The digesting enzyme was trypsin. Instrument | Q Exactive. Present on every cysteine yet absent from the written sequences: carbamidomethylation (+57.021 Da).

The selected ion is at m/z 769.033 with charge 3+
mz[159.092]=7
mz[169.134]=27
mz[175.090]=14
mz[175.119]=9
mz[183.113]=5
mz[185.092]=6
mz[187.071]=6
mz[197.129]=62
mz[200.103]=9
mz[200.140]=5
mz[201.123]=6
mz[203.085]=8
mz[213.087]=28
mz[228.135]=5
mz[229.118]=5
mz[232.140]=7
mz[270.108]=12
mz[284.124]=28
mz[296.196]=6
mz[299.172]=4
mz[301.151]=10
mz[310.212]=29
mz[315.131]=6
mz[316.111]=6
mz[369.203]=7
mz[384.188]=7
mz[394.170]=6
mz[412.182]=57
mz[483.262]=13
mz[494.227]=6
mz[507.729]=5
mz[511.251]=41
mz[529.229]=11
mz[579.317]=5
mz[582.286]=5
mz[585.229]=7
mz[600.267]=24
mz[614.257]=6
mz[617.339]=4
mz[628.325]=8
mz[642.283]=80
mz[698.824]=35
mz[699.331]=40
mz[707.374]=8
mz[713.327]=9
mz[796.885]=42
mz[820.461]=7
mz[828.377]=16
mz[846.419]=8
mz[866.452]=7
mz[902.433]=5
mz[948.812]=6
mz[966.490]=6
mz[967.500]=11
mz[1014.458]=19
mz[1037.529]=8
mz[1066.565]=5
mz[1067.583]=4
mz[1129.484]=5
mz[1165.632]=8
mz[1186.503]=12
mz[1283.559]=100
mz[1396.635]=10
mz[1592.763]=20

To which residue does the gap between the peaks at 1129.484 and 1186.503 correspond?
gap=57.019; residue=glycine (G); residue mass=57.021

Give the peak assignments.
159.09 is imm. W, 169.13 is int(VP-CO), 175.09 is a2, 175.12 is y1, 185.09 is int(PD-CO), 187.07 is int(DA), 197.13 is int(VP), 200.10 is int(AQ), 200.14 is int(QV-CO), 201.12 is int(EV-CO), 203.09 is b2, 213.09 is int(PD), 228.14 is int(QV), 229.12 is int(EV), 232.14 is y2, 270.11 is int(PGD), 284.12 is int(APD), 296.20 is int(VPV), 299.17 is int(AQV), 310.21 is int(PVL), 315.13 is int(DAQ), 369.20 is y3, 412.18 is int(PDAQ), 507.73 is y8++, 511.25 is int(PDAQV), 529.23 is y4, 579.32 is int(PVLPGD), 585.23 is int(PGDWE), 600.27 is y5, 614.26 is b6, 642.28 is y11++, 698.82 is y12++, 699.33 is y6, 713.33 is b7, 796.89 is y14++, 828.38 is y7, 846.42 is y15++, 1014.46 is y8, 1129.48 is y9, 1186.50 is y10, 1283.56 is y11, 1396.64 is y12, 1592.76 is y14

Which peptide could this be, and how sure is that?
1. MAPDAQVPVLPGDWEVACHGR (0.99)